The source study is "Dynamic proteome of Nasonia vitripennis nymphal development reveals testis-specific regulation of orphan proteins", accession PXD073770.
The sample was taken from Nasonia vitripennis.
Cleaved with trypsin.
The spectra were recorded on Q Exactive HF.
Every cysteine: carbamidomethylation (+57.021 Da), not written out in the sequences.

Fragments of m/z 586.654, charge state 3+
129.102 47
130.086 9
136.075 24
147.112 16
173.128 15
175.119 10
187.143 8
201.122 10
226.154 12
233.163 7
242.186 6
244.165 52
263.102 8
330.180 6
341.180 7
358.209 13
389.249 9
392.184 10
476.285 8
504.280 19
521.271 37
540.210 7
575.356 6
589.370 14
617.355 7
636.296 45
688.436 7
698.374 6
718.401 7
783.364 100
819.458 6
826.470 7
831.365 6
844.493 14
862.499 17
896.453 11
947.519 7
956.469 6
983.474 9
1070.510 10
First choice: IKFSIVSSIFDYNPK (prob. 0.99)
Modifications: none
Chemical formula: C84H128N18O23
Share of listed intensity explained: 83%
Bond coverage: 13 of 14
Organism: Nasonia vitripennis
Order taken from the database: I1-K2
Assignments:
129.102 47 y(1)-H2O
130.086 9 y(1)-NH3
136.075 24 immonium Y
147.112 16 y(1)
173.128 15 int SI-CO
175.119 10 ?
187.143 8 ?
201.122 10 int SI
226.154 12 y(2)-H2O
233.163 7 ?
242.186 6 b(2)
244.165 52 y(2)
263.102 8 int FD
330.180 6 ?
341.180 7 y(3)-NH3
358.209 13 y(3)
389.249 9 b(3)
392.184 10 y(6)++
476.285 8 b(4)
504.280 19 ?
521.271 37 y(4)
540.210 7 int FDYN
575.356 6 ?
589.370 14 b(5)
617.355 7 ?
636.296 45 y(5)
688.436 7 b(6)
698.374 6 ?
718.401 7 ?
783.364 100 y(6)
819.458 6 ?
826.470 7 ?
831.365 6 ?
844.493 14 b(8)-H2O
862.499 17 b(8)
896.453 11 y(7)
947.519 7 ?
956.469 6 ?
983.474 9 y(8)
1070.510 10 y(9)